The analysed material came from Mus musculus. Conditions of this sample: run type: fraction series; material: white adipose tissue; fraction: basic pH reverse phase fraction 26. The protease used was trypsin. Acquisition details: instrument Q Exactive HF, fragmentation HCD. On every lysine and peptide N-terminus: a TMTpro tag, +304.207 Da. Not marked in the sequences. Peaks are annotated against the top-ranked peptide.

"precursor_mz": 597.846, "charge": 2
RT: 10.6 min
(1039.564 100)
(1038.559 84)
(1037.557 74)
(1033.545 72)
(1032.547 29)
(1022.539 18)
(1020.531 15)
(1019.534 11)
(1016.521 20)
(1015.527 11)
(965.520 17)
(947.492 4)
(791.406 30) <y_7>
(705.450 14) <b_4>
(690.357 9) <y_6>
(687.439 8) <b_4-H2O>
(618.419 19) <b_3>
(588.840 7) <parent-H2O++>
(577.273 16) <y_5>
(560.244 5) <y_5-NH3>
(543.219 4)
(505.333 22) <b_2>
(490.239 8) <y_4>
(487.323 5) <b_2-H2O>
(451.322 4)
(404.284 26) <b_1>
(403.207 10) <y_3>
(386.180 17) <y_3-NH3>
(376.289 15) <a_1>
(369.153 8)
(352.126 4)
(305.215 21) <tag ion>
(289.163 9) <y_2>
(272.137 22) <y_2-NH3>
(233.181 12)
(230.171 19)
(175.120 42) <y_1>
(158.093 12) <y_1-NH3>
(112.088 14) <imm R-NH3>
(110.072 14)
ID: VTISSNNR
Reliability: 99%
Mods: only the fixed ones | Formula: C43[13C]7H88N14[15N]2O17 | Cleavages seen: 7 of 7 | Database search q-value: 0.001 | Protein: Cytokine receptor-like factor 3 (Crlf3, Q9Z2L7) | Protein's organism: Mus musculus